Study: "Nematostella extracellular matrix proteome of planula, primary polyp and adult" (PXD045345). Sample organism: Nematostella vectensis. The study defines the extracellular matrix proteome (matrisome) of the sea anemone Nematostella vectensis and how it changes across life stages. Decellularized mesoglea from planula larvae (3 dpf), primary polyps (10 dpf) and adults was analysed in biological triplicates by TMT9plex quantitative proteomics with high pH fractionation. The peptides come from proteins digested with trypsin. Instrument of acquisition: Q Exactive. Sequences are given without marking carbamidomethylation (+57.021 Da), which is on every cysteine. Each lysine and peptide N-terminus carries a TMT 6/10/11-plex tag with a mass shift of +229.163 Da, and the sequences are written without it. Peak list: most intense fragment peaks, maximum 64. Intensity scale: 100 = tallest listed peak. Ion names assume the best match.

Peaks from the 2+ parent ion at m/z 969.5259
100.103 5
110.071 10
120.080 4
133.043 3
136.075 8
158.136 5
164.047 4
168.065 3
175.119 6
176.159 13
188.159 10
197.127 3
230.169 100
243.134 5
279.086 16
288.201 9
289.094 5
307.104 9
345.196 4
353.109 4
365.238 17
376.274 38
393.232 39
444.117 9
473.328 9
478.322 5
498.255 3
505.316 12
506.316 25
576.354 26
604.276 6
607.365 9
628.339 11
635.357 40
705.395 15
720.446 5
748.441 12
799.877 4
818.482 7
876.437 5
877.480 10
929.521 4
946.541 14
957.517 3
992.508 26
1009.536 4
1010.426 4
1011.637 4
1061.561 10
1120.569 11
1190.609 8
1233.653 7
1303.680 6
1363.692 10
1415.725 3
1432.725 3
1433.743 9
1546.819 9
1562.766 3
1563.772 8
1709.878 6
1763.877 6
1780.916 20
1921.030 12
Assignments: y1+ 376.274, y2+ 505.316, y3+ 576.354, y4+ 705.395, y5+ 818.482, y6+ 946.541, y7+ 1061.561, y8+ 1190.609, y9+ 1303.680, y10+ 1432.725, b1+ 393.232, b2+ 506.316, b3+ 635.357, b4+ 748.441, b5+ 877.480, b6+ 992.508, b7+ 1120.569, b8+ 1233.653, b10+ 1433.743, b11+ 1562.766, y6-NH3+ 929.521, b10-H2O+ 1415.725, a1+ 365.238, a2+ 478.322, a3+ 607.365, a4+ 720.446, internal LE 243.134, immonium Y 136.075, tag ion 230.169
Shortlist:
1. YLEIEDQIEAEK [secure]
Elemental formula: C81[13C]8H142N16[15N]2O29
Theoretical neutral mass: 1937.0399 Da
Intensity explained: 66%
Cleavages seen: 11 of 11
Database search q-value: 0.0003
Residues whose order the peaks leave open: none